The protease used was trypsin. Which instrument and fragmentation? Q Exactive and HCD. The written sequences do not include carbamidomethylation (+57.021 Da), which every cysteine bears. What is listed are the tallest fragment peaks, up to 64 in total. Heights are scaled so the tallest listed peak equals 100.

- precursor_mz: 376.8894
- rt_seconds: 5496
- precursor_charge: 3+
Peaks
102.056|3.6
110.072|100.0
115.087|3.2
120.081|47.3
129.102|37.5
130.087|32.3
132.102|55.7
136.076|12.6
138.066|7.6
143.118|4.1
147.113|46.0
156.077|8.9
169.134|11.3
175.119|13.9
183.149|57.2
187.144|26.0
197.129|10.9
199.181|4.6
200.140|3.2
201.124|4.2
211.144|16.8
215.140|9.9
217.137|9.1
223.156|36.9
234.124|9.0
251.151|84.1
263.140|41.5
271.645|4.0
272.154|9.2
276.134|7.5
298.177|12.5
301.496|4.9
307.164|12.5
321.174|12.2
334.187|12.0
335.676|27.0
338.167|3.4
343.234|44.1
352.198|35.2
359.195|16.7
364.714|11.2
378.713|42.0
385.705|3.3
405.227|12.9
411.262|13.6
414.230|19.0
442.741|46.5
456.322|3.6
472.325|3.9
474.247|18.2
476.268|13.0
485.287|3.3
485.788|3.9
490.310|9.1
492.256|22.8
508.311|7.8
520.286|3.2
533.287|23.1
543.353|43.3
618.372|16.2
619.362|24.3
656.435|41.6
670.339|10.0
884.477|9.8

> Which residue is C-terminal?
Leucine or isoleucine [L/I].

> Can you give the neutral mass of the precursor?
1127.646 Da. Working: subtract the proton mass 1.00728 from the m/z, then multiply by 3.

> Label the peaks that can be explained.
132.102: y1
215.140: b2
352.198: b3
520.286: b5
619.362: b6
378.713: b7++
414.230: b8++
884.477: b9
442.741: b9++
197.129: b2-H2O
334.187: b3-H2O
405.227: b8-H2O++
187.144: a2
533.287: PAVHAG internal
110.072: Imm-H

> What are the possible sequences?
- TLHPAVHAGIL: firm, 99%

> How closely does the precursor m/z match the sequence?
The error is +1.1 ppm relative to the theoretical m/z of 376.8890.

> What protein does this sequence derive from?
Bifunctional purine biosynthesis protein ATIC (ATIC, P31335, Gallus gallus), residues 68 to 78; number of other genes with the same peptide: 19.

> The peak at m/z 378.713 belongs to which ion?
m/z 378.713 corresponds to b7++, i.e. the first 7 residues (TLHPAVH), charge 2+.

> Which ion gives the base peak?
Assignment for m/z 110.072: Imm-H, i.e. the immonium ion of histidine.